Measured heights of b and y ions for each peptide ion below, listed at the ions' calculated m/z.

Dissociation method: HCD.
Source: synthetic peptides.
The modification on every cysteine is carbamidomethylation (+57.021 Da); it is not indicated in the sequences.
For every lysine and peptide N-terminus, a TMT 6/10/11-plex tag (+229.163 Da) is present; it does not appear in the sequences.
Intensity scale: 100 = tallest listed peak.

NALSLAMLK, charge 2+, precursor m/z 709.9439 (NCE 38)
344.213 / 76 <b1> | 376.276 / 91 <y1> | 415.250 / 100 <b2> | 489.360 / 51 <y2> | 528.334 / 75 <b3> | 615.366 / 70 <b4> |
620.400 / 50 <y3> | 691.437 / 61 <y4> | 728.450 / 50 <b5> | 799.488 / 84 <b6> | 804.521 / 31 <y5> | 891.553 / 61 <y6> |
930.528 / 43 <b7> | 1004.638 / 24 <y7> | 1043.612 / 18 <b8> | 1075.675 / 17 <y8>

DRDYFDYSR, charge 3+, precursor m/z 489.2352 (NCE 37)
175.119 / 34 <y1> | 251.153 / 12 <b2^2> | 262.151 / 10 <y2> | 308.666 / 42 <b3^2> | 345.197 / 11 <b1> | 390.198 / 6 <b4^2> |
425.214 / 66 <y3> | 463.732 / 8 <b5^2> | 501.298 / 1 <b2> | 521.246 / 100 <b6^2> | 540.241 / 39 <y4> | 561.254 / 11 <y8^2> |
602.777 / 8 <b7^2> | 616.325 / 1 <b3> | 646.293 / 9 <b8^2> | 687.310 / 21 <y5> | 850.373 / 12 <y6> | 965.400 / 4 <y7> |
1041.484 / 3 <b6>

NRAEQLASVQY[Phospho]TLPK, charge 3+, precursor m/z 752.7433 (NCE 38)
237.168 / 5 <y2^2> | 250.661 / 3 <b2^2> | 350.701 / 4 <b4^2> | 376.276 / 27 <y1> | 414.730 / 9 <b5^2> | 471.272 / 7 <b6^2> |
473.328 / 100 <y2> | 500.314 / 1 <b2> | 506.790 / 16 <b7^2> | 550.307 / 30 <b8^2> | 599.841 / 12 <b9^2> | 663.870 / 28 <b10^2> |
687.460 / 13 <y4> | 700.394 / 3 <b4> | 785.385 / 13 <b11^2> | 828.453 / 3 <b5> | 835.909 / 5 <b12^2> | 892.451 / 4 <b13^2> |
930.490 / 8 <y5> | 941.537 / 2 <b6> | 1012.574 / 5 <b7> | 1099.606 / 7 <b8> | 1198.674 / 4 <b9> | 1326.733 / 2 <b10>

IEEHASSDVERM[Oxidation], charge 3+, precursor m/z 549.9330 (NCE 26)
369.703 / 19 <b4^2> | 405.221 / 10 <b5^2> | 448.737 / 6 <b6^2> | 451.197 / 1 <y3> | 472.297 / 3 <b2> | 524.230 / 1 <y9^2> |
550.265 / 100 <y4> | 588.751 / 2 <y10^2> | 601.339 / 9 <b3> | 665.292 / 3 <y5> | 738.398 / 2 <b4> | 752.324 / 5 <y6> |
839.356 / 16 <y7> | 910.393 / 8 <y8>

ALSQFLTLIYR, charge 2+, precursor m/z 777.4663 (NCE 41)
175.119 / 84 <y1> | 301.207 / 100 <b1> | 338.182 / 22 <y2> | 414.291 / 46 <b2> | 451.266 / 14 <y3> | 501.323 / 33 <b3> |
564.350 / 14 <y4> | 629.382 / 99 <b4> | 665.398 / 14 <y5> | 776.450 / 93 <b5> | 778.482 / 13 <y6> | 889.534 / 39 <b6> |
925.551 / 17 <y7> | 990.582 / 44 <b7> | 1053.609 / 12 <y8> | 1103.666 / 11 <b8> | 1140.641 / 36 <y9> | 1216.750 / 4 <b9> |
1253.725 / 24 <y10>

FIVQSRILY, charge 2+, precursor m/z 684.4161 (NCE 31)
182.081 / 7 <y1> | 295.165 / 17 <y2> | 377.239 / 53 <b1> | 480.795 / 76 <b6^2> | 490.323 / 46 <b2> | 537.337 / 35 <b7^2> |
564.350 / 4 <y4> | 589.391 / 46 <b3> | 593.879 / 100 <b8^2> | 651.382 / 14 <y5> | 717.450 / 42 <b4> | 779.441 / 23 <y6> |
804.482 / 9 <b5> | 878.509 / 47 <y7> | 991.594 / 60 <y8>

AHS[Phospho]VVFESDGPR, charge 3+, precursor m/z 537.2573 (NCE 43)
175.119 / 40 <y1> | 219.637 / 28 <b2^2> | 272.172 / 5 <y2> | 301.207 / 27 <b1> | 303.136 / 17 <b3^2> | 329.193 / 100 <y3> |
402.204 / 2 <b5^2> | 438.266 / 17 <b2> | 444.220 / 3 <y4> | 531.252 / 17 <y5> | 660.295 / 14 <y6> | 807.363 / 18 <y7> |
906.432 / 5 <y8>

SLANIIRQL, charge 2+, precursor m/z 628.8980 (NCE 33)
260.160 / 10 <y2> | 317.202 / 27 <b1> | 416.262 / 10 <y3> | 430.286 / 22 <b2> | 499.321 / 100 <b7^2> | 501.323 / 17 <b3> |
529.346 / 7 <y4> | 563.351 / 34 <b8^2> | 615.366 / 59 <b4> | 642.430 / 7 <y5> | 728.450 / 54 <b5> | 756.473 / 7 <y6> |
827.510 / 17 <y7> | 841.534 / 22 <b6> | 940.594 / 12 <y8>